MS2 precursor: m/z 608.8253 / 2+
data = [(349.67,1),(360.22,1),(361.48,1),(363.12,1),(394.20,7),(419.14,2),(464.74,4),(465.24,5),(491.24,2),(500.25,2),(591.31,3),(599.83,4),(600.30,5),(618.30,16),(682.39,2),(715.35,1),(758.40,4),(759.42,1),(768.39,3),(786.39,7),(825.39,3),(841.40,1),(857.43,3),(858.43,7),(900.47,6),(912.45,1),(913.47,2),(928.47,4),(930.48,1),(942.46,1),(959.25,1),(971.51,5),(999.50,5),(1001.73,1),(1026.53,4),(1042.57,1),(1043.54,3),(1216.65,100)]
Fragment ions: {"y4": 360.22, "b6": 618.30, "b7 +P": 715.35, "b8 +A": 786.39, "b9 +A": 857.43, "b10 +A": 928.47, "b10²⁺": 464.74, "b11 +A": 999.50, "b11²⁺": 500.25, "b6-H2O": 600.30, "b7-NH3²⁺": 349.67, "b8-H2O": 768.39, "b11-H2O²⁺": 491.24, "a8": 758.40, "a10": 900.47, "a11": 971.51, "parent-H2O²⁺": 599.83, "parent": 1216.65}
Likeliest peptide: RPGGSYPAAAAAK
Confidence: very high, 99%
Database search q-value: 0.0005
Protein match: Latent-transforming growth factor beta-binding protein 2 (LTBP2, Q14767)
Position in protein: 55-67
Precursor neutral mass: 1215.636 Da
Residues the ladder does not order: R1-Y6, A12-K13

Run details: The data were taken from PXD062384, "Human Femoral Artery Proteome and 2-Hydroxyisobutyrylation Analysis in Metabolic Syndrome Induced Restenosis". The sample originates from Homo sapiens. Proteins were cut into peptides with trypsin. Source instrument: timsTOF Pro. The software merged each recognised isotope cluster into one peak at charge 1.